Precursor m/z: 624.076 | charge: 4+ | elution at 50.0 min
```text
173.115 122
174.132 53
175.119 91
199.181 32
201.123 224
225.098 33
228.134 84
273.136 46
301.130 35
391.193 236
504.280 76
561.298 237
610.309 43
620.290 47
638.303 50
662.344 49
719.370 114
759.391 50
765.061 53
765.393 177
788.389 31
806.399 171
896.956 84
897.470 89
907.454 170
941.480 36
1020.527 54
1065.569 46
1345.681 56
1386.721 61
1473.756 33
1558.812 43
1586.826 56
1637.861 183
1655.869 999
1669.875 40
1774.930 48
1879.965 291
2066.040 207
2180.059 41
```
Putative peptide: SLLNWSHPGRPEVITSGTGISER
Reliability: confident
Modifications: none; Formula: C108H173N33O35; Monoisotopic mass: 2492.2772 Da; Matched intensity: 82%; Cleavages seen: 17 of 22; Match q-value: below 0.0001; Protein: SEC7 domain-containing protein (SMACR_09048, A0A8S8ZE57); Residues the ladder does not order: S1-L2, G9-R10, P11-V13, S21-E22
Marked peaks:
1655.869  y16
1879.965  y18
561.298  y5
391.193  y3
201.123  b2
2066.040  y19
1637.861  y16-H2O
806.399  y8
907.454  y9
719.370  y7
175.119  y1
228.134  internal LN
896.956  y17++
504.280  y4
1586.826  b14
1345.681  y13
1020.527  y10
765.061  y21+++
662.344  y6
1774.930  b16
273.136  internal NW-CO
1558.812  y15
2180.059  y20
1669.875  b15-H2O
301.130  internal NW
225.098  internal SH
1473.756  b13
788.389  y8-H2O

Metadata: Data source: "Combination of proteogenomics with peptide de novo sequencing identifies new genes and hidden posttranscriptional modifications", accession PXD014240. The sample derives from Sordaria macrospora. Experimental condition: strain: R19027 (wild type); genotype: wild type; genome: PRJNA391581; material: mycelium; time: 7 days; medium: BMM liquid medium; method: trypsin digestion, pH 8. Peptides were generated by digestion with trypsin.